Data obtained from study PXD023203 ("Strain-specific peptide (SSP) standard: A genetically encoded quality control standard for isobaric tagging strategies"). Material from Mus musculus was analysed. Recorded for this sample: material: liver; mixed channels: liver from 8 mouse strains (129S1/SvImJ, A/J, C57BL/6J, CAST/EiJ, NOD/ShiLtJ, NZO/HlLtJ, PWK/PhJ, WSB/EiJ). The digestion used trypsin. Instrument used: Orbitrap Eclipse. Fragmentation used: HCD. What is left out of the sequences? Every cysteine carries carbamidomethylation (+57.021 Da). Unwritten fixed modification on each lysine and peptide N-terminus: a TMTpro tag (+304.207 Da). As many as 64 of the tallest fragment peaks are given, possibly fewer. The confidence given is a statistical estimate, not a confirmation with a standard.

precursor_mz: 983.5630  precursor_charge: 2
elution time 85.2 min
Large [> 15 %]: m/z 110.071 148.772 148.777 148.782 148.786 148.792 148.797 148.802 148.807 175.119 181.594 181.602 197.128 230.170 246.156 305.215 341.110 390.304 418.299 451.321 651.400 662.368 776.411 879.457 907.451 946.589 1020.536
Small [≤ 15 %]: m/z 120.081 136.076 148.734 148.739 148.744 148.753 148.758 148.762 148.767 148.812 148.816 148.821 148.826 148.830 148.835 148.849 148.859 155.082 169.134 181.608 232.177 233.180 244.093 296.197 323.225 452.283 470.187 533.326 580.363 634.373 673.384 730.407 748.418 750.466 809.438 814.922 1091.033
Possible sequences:
* IS(+27.99)ENMIPVVAEK | 0.90
PTMs: formylation on S2; Elemental formula: C75[13C]14H150N16[15N]4O26S; Monoisotopic mass: 1965.1102 Da; Mass error: +0.6 ppm; Backbone bonds with an ion: 10 of 11; Taxon: Mus musculus; Order not shown by the fragments: P7-V8
What each peak is:
296.197,PVV internal
305.215,intact tag
390.304,a1+
418.299,b1+
451.321,y1+
533.326,b2+
580.363,y2+
634.373,a3+
651.400,y3+
662.368,b3+
748.418,a4+
750.466,y4+
776.411,b4+
879.457,a5+
907.451,b5+
946.589,y6+
1020.536,b6+